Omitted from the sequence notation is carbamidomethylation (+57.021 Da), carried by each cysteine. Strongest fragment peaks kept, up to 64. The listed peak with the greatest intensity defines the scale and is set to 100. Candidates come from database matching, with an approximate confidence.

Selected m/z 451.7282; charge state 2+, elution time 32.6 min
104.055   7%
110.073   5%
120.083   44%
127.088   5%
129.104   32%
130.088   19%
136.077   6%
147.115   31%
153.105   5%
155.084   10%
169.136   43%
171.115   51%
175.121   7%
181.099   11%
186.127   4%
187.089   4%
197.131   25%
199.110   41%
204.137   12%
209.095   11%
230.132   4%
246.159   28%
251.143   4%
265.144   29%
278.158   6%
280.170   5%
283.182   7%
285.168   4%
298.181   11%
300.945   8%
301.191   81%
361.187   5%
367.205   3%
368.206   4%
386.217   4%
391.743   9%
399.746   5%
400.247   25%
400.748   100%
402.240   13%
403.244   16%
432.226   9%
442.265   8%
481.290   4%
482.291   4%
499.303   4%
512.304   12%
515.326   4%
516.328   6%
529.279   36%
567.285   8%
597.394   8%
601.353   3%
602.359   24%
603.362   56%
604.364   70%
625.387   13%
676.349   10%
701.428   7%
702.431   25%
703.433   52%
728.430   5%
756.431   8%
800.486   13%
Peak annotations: 175.121 y1; 246.159 y2; 361.187 y3; 432.226 y4; 529.279 y5; 265.144 y5²⁺; 676.349 y6; 209.095 b2-H2O; 199.110 a2; 120.083 imm. F
Shortlist: {"EPFPADAR": 0.99}
PTMs: none
Elemental formula: C40H59N11O13
Calculated mass: 901.4294 Da
Source protein: ATP synthase subunit beta (atpD, A0AAW9JY46)
Position in protein: 111-118
Precursor neutral mass: 901.442 Da
Probable second peptide in the scan: TPVSITPGK, 2+, precursor 450.27. Ions: 147.115 y1; 204.137 y2; 298.181 b3; 301.191 y3; 402.240 y4; 515.326 y5; 602.359 y6; 701.428 y7

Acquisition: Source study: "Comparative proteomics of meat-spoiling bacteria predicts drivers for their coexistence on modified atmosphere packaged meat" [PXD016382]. Recorded for this sample: material: bacterial cells; medium: meat simulation medium; time: exponential growth phase. The peptides come from proteins digested with trypsin. Spectra were acquired by HCD fragmentation; the instrument was Q Exactive HF-X.